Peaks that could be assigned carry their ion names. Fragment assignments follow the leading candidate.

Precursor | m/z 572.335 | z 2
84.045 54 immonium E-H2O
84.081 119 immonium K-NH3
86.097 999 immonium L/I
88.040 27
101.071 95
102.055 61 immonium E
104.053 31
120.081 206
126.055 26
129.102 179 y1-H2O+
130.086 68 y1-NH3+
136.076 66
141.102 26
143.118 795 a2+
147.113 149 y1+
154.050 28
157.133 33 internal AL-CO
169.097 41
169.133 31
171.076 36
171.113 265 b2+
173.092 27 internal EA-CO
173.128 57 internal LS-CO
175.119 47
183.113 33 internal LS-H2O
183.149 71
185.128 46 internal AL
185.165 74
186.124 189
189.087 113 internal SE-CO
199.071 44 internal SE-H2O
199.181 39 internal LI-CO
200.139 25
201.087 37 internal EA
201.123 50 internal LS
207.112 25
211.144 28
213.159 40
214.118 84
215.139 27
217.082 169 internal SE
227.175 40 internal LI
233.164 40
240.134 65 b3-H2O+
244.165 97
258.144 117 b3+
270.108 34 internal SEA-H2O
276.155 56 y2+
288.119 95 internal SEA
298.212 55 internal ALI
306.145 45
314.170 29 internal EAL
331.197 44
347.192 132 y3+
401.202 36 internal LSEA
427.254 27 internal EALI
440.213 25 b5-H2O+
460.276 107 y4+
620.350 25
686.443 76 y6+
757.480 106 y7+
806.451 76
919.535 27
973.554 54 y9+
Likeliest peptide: GLSEALILAEK, 0.70; else GLSEALLLAEK, 0.30

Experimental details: The sample was sourced from Aliivibrio salmonicida LFI1238. Recorded for this sample: strain: LFI1238; medium: minimal medium with 1% beta-chitin as sole carbon source; time: mid-exponential phase. The sample was digested using trypsin. Acquisition: HCD on Q Exactive.